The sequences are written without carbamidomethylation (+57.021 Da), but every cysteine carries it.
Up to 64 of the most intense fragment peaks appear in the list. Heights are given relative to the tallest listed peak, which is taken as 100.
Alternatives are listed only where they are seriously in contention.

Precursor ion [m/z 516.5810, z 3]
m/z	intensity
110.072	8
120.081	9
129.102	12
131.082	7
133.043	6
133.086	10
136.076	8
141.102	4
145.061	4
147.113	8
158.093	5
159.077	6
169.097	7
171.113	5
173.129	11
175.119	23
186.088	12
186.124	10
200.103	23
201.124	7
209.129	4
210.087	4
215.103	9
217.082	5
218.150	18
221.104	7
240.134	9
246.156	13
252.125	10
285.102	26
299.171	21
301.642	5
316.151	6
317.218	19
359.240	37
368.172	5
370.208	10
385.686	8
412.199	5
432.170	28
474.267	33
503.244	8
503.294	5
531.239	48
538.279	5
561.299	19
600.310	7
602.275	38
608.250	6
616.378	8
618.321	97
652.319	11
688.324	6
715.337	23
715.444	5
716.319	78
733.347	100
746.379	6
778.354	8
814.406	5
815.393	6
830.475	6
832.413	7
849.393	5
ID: M[Oxidation]HFVANVDGSDLAR
How sure: 99%
Formula: C65H102N20O22S
Intensity explained: 71%
Bonds covered: 12 of 13
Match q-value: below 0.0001
Organism: Cupriavidus necator
Order not fixed by the main ion series: M1-H2
Explained peaks: 110.072 -> imm H | 120.081 -> imm F | 145.061 -> int(GS) | 158.093 -> y1-17 | 171.113 -> int(VA) | 175.119 -> y1 | 186.088 -> int(AN) | 215.103 -> int(VD) | 221.104 -> b2-64 | 246.156 -> y2 | 285.102 -> b2 | 301.642 -> b5(2+) | 316.151 -> int(SDL) | 359.240 -> y3 | 368.172 -> b3-64 | 432.170 -> b3 | 474.267 -> y4 | 503.244 -> a4 | 531.239 -> b4 | 538.279 -> b5-64 | 561.299 -> y5 | 600.310 -> y6-18 | 602.275 -> b5 | 618.321 -> y6 | 652.319 -> b6-64 | 688.324 -> a6 | 715.337 -> y7-18 | 716.319 -> b6 | 733.347 -> y7 | 814.406 -> y8-18 | 815.393 -> b7 | 832.413 -> y8

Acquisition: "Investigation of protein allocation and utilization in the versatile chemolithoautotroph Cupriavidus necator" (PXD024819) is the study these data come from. Material from Cupriavidus necator H16 was analysed. Sample conditions: strain: H16 (DSM 428); genome: GCA_000009285.2; material: whole cells; setting: chemostat steady state; medium: minimal medium, ammonium limitation (fructose carbon source); dilution rate: 0.25 per hour. Enzyme used for proteolysis: trypsin. The fragmentation method was HCD, and the measurements were made on Q Exactive HF.